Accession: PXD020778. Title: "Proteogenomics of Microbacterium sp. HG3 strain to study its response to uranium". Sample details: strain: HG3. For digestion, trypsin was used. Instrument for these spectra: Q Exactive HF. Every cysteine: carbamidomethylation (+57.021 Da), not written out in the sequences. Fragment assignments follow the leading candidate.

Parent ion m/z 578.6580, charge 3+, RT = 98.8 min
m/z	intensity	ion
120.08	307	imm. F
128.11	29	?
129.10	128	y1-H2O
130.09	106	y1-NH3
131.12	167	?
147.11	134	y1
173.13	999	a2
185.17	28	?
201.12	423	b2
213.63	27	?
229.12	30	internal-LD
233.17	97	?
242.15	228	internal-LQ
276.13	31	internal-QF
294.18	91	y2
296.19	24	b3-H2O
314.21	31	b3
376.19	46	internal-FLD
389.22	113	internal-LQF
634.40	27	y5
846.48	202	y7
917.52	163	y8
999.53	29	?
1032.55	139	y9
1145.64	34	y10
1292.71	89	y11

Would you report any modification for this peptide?
Modifications to report: none.

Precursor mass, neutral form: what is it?
1732.952 Da, calculated as (m/z − 1.00728) × 3.

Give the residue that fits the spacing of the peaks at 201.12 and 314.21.
The gap is 113.09, which matches leucine or isoleucine (L/I), residue mass 113.08.

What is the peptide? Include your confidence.
#1 SLLQFLDAPDRLAFK	near certain

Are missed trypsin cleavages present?
After R11; 1 in total.